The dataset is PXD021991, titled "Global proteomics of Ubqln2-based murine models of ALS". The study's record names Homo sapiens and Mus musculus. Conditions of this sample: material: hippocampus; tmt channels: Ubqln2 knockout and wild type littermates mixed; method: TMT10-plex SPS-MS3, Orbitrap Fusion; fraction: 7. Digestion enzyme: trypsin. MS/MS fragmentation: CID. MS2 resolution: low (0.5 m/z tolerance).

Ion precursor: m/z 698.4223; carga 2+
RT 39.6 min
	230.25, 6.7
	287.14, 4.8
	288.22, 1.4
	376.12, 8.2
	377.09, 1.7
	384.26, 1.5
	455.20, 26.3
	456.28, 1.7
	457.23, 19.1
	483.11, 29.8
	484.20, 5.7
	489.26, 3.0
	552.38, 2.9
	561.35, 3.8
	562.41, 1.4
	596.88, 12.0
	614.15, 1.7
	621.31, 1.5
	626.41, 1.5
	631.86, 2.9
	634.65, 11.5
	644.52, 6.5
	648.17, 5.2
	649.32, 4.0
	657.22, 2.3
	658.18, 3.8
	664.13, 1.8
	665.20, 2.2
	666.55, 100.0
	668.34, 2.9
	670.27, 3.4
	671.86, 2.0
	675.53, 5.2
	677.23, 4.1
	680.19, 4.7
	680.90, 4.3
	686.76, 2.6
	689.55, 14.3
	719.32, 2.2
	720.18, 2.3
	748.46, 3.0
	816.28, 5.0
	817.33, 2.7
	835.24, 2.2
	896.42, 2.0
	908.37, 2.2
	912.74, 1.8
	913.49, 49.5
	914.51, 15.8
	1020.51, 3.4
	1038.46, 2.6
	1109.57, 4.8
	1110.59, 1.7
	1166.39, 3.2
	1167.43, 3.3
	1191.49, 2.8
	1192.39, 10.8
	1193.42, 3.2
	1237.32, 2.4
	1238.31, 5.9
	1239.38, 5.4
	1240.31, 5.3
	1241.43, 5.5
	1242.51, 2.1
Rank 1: [+229.1629]-GPVPPASGQK[+229.1629]
Confidence in the match: 0.99
Modifications: a TMT 6/10/11-plex tag on the N-terminus and a TMT 6/10/11-plex tag on K10
Elemental formula: C57[13C]8H108N14[15N]2O17
Calculated monoisotopic mass: 1394.8287 Da
Cleavages seen: 7 of 9
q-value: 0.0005
From protein: Tubulin polyglutamylase complex subunit 2 (Tpgs2, Q66JT5)
Fragment assignments: 913.49: y_7; 483.11: b_3; 455.20: a_3; 457.23: y_7^2; 914.51: y_7 iso1; 689.55: p-H2O^2; 376.12: y_1; 484.20: b_3 iso1; 648.17: y_4; 816.28: y_6; 1109.57: y_9; 287.14: b_1; 677.23: b_5; 561.35: y_3; 1020.51: b_9; 748.46: b_6; 552.38: a_4; 719.32: y_5; 835.24: b_7; 377.09: y_1 iso1; 1110.59: y_9 iso1